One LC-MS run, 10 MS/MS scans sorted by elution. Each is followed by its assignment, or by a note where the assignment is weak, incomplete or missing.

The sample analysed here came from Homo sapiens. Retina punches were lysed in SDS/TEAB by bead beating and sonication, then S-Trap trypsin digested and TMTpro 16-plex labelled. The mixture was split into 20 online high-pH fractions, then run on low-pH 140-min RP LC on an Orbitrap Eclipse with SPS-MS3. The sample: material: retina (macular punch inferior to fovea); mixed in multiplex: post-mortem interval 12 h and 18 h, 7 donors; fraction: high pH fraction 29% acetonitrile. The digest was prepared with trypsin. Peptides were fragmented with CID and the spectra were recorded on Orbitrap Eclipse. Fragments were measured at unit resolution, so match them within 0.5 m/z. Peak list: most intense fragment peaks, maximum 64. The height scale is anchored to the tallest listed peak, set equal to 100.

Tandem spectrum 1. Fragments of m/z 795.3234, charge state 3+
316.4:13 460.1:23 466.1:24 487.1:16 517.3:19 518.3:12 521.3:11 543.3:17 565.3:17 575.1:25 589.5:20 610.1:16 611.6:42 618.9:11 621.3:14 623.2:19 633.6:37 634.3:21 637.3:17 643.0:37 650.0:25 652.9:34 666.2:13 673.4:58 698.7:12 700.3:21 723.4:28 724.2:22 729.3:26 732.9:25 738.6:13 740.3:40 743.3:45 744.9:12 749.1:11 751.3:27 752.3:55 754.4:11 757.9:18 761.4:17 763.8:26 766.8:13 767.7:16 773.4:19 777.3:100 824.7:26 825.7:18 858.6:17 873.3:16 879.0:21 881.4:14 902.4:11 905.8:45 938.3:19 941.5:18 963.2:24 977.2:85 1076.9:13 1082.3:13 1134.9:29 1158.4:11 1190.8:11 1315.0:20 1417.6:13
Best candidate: no confident match
Measured neutral mass: 2382.948 Da

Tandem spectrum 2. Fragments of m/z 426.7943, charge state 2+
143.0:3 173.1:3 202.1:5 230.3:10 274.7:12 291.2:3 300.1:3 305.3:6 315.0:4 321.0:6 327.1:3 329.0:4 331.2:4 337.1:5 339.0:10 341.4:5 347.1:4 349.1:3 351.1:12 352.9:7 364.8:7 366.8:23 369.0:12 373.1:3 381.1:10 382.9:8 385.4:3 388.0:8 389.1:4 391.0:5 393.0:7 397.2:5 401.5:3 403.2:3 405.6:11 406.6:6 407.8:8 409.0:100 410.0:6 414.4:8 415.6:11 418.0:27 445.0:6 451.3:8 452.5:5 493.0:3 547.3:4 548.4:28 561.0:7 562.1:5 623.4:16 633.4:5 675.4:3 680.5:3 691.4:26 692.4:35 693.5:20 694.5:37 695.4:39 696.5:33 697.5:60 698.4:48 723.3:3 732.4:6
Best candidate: unidentified
Measured neutral mass: 851.574 Da

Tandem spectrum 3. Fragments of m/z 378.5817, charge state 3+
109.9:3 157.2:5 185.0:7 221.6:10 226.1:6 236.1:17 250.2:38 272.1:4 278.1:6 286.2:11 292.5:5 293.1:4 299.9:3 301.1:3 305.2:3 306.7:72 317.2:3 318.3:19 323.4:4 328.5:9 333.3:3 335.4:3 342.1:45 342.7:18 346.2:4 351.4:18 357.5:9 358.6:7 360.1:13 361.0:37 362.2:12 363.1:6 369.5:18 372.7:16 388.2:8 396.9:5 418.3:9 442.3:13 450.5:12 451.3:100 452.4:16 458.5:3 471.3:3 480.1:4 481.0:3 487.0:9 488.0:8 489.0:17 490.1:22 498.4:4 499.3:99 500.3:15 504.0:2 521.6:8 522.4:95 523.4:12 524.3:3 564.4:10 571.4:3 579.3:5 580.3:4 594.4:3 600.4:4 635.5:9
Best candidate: no confident match
Measured neutral mass: 1132.723 Da

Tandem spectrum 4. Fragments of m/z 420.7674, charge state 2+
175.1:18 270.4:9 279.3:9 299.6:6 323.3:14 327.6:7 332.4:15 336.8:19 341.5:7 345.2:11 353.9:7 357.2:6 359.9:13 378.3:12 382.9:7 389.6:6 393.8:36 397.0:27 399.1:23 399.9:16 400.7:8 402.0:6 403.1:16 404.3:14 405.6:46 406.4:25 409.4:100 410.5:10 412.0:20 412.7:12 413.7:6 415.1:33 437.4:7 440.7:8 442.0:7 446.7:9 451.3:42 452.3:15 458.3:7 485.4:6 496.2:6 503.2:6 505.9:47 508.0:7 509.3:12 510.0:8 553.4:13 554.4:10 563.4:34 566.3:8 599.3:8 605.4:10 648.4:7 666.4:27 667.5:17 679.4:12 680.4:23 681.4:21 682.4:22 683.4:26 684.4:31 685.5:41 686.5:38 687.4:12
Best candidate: unknown
Measured neutral mass: 839.520 Da

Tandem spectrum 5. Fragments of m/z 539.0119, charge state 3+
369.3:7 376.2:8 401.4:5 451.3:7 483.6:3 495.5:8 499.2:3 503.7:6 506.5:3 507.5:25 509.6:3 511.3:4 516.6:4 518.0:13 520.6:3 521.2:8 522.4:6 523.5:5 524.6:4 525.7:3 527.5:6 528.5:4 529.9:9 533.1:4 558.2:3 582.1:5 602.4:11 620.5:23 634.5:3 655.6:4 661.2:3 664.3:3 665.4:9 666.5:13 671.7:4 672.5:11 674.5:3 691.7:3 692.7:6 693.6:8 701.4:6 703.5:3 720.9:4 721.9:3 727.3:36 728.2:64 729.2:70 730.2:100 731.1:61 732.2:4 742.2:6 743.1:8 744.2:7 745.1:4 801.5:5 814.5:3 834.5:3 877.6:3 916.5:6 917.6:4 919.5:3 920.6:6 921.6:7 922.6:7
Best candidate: (tmtpro)-APEVLPK(tmtpro)PR, probability 45%
Measured neutral mass: 1614.014 Da
Ions assigned: 376.2 b1, 507.5 y6 2+, 602.4 b3, 620.5 y8 2+, 672.5 b7 2+, 701.4 b4, 801.5 y4, 814.5 b5

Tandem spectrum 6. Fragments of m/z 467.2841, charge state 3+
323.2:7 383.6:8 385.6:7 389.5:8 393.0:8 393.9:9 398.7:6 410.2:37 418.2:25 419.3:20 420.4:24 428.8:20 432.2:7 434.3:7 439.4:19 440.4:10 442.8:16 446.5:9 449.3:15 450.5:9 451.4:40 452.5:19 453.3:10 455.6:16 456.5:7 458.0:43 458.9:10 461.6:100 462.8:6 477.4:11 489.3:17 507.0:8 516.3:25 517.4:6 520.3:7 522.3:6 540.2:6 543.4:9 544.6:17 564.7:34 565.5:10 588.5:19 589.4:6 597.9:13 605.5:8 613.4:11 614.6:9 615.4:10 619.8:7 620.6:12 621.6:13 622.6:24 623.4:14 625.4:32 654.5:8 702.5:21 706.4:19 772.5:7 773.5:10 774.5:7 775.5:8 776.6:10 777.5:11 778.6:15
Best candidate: unidentified
Measured neutral mass: 1398.830 Da

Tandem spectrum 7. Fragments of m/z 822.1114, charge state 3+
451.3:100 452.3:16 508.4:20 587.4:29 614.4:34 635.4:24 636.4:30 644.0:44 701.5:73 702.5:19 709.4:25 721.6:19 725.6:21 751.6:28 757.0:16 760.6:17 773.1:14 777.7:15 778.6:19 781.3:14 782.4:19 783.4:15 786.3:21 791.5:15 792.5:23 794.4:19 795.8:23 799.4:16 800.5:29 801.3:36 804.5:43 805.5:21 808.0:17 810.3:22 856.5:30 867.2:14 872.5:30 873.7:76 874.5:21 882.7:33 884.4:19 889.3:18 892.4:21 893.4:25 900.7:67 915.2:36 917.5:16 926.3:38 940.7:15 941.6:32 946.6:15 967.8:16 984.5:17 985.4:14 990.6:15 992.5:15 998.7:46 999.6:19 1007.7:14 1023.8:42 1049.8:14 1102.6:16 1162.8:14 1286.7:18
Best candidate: (tmtpro)-ENDQTPLAIYNSISYK(tmtpro), probability 95%
Molecular formula: C98[13C]14H176N22[15N]4O35
Explained intensity: 38%
Source protein: Tyrosine-protein kinase JAK2 (JAK2, O60674)
Species: Homo sapiens
Measured neutral mass: 2463.312 Da
Ions assigned: 451.3 y1, 452.3 y1 iso1, 508.4 y6 2+, 587.4 b8 2+, 614.4 y2, 644.0 b9 2+, 701.5 y3, 702.5 y3 iso1, 725.6 b10 2+, 782.4 b11 2+, 791.5 b4, 873.7 b13-H2O 2+, 882.7 b13 2+, 892.4 b5, 926.3 b14 2+, 998.7 b15-H2O 2+, 1102.6 b7, 1286.7 b9

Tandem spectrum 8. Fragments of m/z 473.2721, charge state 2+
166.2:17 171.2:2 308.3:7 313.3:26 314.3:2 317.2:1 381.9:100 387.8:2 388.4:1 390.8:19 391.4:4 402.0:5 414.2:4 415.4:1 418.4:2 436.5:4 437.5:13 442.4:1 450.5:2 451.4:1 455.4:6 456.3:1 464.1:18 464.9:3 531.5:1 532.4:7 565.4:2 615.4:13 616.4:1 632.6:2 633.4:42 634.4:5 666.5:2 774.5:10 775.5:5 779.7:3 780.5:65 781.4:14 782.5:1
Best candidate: no confident match
Measured neutral mass: 944.530 Da

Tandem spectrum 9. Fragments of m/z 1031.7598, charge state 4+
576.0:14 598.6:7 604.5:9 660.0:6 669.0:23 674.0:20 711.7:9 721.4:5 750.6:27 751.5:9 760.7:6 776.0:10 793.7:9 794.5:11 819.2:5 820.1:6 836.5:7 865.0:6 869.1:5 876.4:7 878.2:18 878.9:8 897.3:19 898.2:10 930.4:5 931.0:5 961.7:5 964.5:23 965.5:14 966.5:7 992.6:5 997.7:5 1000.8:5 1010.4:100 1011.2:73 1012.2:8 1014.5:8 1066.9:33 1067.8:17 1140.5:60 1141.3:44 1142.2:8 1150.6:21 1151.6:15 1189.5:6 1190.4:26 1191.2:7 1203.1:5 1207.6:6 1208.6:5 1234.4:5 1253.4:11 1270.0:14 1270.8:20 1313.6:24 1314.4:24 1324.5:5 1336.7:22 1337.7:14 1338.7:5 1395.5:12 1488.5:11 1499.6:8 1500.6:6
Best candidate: unknown
Measured neutral mass: 4123.010 Da

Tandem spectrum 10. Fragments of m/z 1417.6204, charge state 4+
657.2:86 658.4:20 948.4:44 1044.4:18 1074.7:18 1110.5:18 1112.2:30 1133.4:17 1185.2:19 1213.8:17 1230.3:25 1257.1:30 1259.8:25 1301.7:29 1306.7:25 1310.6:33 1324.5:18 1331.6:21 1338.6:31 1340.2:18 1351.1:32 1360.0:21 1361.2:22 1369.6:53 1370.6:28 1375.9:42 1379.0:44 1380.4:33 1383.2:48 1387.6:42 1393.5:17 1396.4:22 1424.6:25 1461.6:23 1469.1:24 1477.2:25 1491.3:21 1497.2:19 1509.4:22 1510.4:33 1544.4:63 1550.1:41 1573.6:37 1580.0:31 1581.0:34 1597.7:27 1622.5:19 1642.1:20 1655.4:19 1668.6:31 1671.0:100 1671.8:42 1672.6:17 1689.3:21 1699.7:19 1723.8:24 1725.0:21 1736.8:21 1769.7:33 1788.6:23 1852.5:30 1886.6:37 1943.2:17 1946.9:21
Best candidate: no confident match
Measured neutral mass: 5666.452 Da